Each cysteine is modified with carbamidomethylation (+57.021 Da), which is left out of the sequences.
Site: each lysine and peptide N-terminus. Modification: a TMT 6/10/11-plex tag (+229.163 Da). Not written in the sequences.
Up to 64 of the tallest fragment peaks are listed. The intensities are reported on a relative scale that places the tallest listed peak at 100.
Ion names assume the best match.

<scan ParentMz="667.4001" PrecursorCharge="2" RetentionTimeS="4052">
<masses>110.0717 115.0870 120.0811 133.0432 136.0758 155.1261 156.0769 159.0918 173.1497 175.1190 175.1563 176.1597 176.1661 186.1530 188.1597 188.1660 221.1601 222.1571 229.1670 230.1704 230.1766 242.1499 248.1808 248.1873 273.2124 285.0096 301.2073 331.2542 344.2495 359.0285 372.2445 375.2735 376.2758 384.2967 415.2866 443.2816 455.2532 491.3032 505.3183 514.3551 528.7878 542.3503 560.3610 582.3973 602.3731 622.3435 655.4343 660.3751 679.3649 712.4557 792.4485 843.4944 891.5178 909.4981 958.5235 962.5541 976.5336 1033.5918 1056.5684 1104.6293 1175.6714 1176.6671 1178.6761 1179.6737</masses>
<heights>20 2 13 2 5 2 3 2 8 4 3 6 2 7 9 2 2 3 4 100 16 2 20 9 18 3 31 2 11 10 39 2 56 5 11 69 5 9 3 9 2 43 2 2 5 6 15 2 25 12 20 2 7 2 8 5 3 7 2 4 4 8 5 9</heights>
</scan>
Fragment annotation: [(376.2758, "y1"), (491.3032, "y2"), (622.3435, "y3"), (679.3649, "y4"), (792.4485, "y5"), (891.5178, "y6"), (962.5541, "y7"), (1033.5918, "y8"), (301.2073, "b1"), (372.2445, "b2"), (443.2816, "b3"), (542.3503, "b4"), (655.4343, "b5"), (712.4557, "b6"), (843.4944, "b7"), (958.5235, "b8"), (273.2124, "a1"), (344.2495, "a2"), (415.2866, "a3"), (514.3551, "a4"), (242.1499, "int(AAV)"), (230.1704, "whole tag")]
Suggested sequence: AAAVLGMDK [confident, 99%]
Theoretical neutral mass: 1332.7841 Da
Precursor mass error: +1.2 ppm
Matched intensity: 69%
Bonds covered: 8 of 8
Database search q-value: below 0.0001
Protein's organism: Homo sapiens

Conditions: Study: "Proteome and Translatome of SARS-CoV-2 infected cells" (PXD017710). The origin of the sample is Homo sapiens. Recorded for this sample: run type: fraction series; material: cells; fraction: 6. Digest: trypsin. Instrument: Q Exactive HF, HCD.